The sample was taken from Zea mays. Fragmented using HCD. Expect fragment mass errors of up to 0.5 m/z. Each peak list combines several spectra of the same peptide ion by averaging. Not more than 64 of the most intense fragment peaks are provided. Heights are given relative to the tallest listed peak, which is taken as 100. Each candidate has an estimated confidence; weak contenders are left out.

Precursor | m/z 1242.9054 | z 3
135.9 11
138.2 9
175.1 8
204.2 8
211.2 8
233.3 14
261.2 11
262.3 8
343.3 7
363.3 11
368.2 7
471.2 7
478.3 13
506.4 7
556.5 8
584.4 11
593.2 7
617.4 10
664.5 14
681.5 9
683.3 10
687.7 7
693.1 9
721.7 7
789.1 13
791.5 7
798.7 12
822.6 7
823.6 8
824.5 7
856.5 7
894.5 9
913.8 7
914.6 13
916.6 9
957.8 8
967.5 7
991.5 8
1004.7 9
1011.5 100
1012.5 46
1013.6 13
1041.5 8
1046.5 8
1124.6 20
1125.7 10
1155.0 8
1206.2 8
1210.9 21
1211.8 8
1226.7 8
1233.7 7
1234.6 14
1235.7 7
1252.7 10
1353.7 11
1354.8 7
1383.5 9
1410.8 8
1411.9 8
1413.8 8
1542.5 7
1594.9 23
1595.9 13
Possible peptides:
1. FISPSNPC(+57.02)PSHYVGVFLDDPSGTQLPSYADDTSR, 0.90
Modified residues: carbamidomethylation on C8; Chemical formula: C164H240N42O56S; Theoretical neutral mass: 3725.6944 Da; Order not fixed by the main ion series: F1-I2, S3-D19, P20-S21, S27-Y28, T32-S33
Peak labels:
135.9 11 none
138.2 9 none
175.1 8 y1
204.2 8 none
211.2 8 none
233.3 14 a2
261.2 11 b2
262.3 8 none
343.3 7 none
363.3 11 y3
368.2 7 none
471.2 7 none
478.3 13 y4
506.4 7 y9++
556.5 8 none
584.4 11 none
593.2 7 y5
617.4 10 none
664.5 14 y6
681.5 9 none
683.3 10 none
687.7 7 none
693.1 9 none
721.7 7 none
789.1 13 none
791.5 7 none
798.7 12 none
822.6 7 none
823.6 8 none
824.5 7 none
856.5 7 none
894.5 9 none
913.8 7 none
914.6 13 y8
916.6 9 none
957.8 8 none
967.5 7 none
991.5 8 none
1004.7 9 none
1011.5 100 y9
1012.5 46 y9 isotope
1013.6 13 none
1041.5 8 none
1046.5 8 none
1124.6 20 y10
1125.7 10 y10 isotope
1155.0 8 none
1206.2 8 none
1210.9 21 none
1211.8 8 none
1226.7 8 none
1233.7 7 none
1234.6 14 y11-H2O
1235.7 7 none
1252.7 10 y11
1353.7 11 y12
1354.8 7 y12 isotope
1383.5 9 none
1410.8 8 y13
1411.9 8 y13 isotope
1413.8 8 none
1542.5 7 none
1594.9 23 y15
1595.9 13 y15 isotope